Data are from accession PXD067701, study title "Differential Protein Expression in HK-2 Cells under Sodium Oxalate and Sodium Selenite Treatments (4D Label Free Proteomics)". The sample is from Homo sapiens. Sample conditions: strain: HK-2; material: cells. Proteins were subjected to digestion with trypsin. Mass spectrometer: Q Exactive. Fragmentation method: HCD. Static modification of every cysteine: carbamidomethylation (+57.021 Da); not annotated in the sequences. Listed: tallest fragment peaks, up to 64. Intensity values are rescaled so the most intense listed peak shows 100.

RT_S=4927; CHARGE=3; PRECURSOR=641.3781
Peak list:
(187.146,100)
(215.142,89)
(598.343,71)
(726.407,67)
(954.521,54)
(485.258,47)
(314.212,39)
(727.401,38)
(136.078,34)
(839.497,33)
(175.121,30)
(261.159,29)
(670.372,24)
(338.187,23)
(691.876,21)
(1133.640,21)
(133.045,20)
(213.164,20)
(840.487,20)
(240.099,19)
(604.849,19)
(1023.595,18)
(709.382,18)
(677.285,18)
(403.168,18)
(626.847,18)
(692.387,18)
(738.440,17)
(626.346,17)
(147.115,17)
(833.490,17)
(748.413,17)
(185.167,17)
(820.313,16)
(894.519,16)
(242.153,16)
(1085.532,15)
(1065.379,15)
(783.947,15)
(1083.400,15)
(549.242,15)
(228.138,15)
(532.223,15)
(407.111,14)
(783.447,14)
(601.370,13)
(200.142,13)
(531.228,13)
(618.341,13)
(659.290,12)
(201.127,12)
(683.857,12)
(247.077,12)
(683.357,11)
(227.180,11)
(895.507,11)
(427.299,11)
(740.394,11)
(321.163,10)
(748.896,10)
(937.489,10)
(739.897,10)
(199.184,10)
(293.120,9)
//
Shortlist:
1. TLVLLMGK[+43.0058]EGVHGGLINK, 85%
Modified residues: carbamylation on K8
Molecular formula: C85H148N24O24S
Explained intensity: 34%
Bonds covered: 10 of 17
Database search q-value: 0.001
Source protein: Profilin-1 (PFN1, P07737)
Observed mass: 1921.112 Da
Order not shown by the fragments: T1-L2, G7-E9, G10-V11, G13-I16
Fragment annotation: 147.115 = y1 | 187.146 = a2 | 215.142 = b2 | 228.138 = int(GGL) | 261.159 = y2 | 314.212 = b3 | 427.299 = b4 | 601.370 = y6 | 626.346 = y12^2+ | 626.847 = y12^2+ isotope | 683.357 = y13-NH3^2+ | 683.857 = y13-NH3^2+ isotope | 691.876 = y13^2+ | 709.382 = b14-H2O^2+ | 738.440 = y7 | 739.897 = y14-NH3^2+ | 740.394 = y14-NH3^2+ isotope | 748.413 = y14^2+ | 894.519 = y9